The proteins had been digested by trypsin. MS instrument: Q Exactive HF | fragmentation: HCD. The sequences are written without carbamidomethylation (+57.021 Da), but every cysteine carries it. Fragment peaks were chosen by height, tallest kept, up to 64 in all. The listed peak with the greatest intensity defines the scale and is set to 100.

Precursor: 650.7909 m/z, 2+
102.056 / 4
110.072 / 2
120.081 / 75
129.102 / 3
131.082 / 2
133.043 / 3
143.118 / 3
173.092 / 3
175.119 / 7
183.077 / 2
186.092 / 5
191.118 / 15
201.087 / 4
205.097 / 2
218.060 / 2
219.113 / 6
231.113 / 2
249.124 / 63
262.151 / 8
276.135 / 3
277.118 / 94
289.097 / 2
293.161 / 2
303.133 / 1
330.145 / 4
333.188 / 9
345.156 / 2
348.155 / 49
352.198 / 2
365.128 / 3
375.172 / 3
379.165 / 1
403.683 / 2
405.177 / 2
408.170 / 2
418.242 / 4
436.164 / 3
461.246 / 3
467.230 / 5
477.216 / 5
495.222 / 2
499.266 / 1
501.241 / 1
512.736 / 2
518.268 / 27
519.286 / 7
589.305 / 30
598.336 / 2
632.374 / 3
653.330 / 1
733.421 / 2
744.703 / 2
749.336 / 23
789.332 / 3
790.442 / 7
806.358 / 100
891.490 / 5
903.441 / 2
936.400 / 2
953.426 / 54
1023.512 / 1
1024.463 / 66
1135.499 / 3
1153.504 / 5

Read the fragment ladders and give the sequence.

In neutral form, the 2+ precursor at m/z 650.7909 has a mass of 1299.567 Da.

y series, read from the C-terminus, starting from water plus a proton (19.018):
y1 175.119: +156.101 = R
y2 262.151: +87.032 = S
y3 333.188: +71.037 = A
y4 461.246: +128.058 = Q
y5 518.268: +57.022 = G
y6 589.305: +71.037 = A
y7 749.336: +160.031 = C(+57.02)
y8 806.358: +57.022 = G
y9 953.426: +147.068 = F
y10 1024.463: +71.037 = A
y11 1153.504: +129.041 = E
Step from the last y ion to MH+: 147.07 = F

b series read N-terminus first; origin at a proton (1.007):
b2 277.118: +276.111 = maybe E + F; order not shown
b3 348.155: +71.037 = A
b4 495.222: +147.067 = F

Sequence matched: FEAFGCAGQASR (theoretical mass 1299.567 Da).

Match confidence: 99%
Ions assigned: imm(E) = 102.056, imm(F) = 120.081, imm(C(cam)) = 133.043, int EA-CO = 173.092, y1 = 175.119, int EA-H2O = 183.077, int AF-CO = 191.118, int EA = 201.087, int FG = 205.097, int GC = 218.060, int AF = 219.113, a2 = 249.124, y2 = 262.151, int AFG = 276.135, b2 = 277.118, int GCA = 289.097, b3-H2O = 330.145, y3 = 333.188, b3 = 348.155, int FGC = 365.128, y7++ = 375.172, y8++ = 403.683, int EAFG = 405.177, int AFGC = 436.164, y4 = 461.246, a4 = 467.230, y9++ = 477.216, b4 = 495.222, y5-NH3 = 501.241, y10++ = 512.736, y5 = 518.268, y6 = 589.305, y7 = 749.336, y8-NH3 = 789.332, y8 = 806.358, y9-NH3 = 936.400, y9 = 953.426, y10 = 1024.463, y11-H2O = 1135.499, y11 = 1153.504
Apparently also in the isolation window: ITHFVSAM(ox)GTTGTITGVSR (3+, m/z 651.34): b3 = 352.198, y4 = 418.242, b4 = 499.266, y5 = 519.286, b5 = 598.336, y6 = 632.374, y7 = 733.421, y8 = 790.442, y9 = 891.490, b8 = 903.441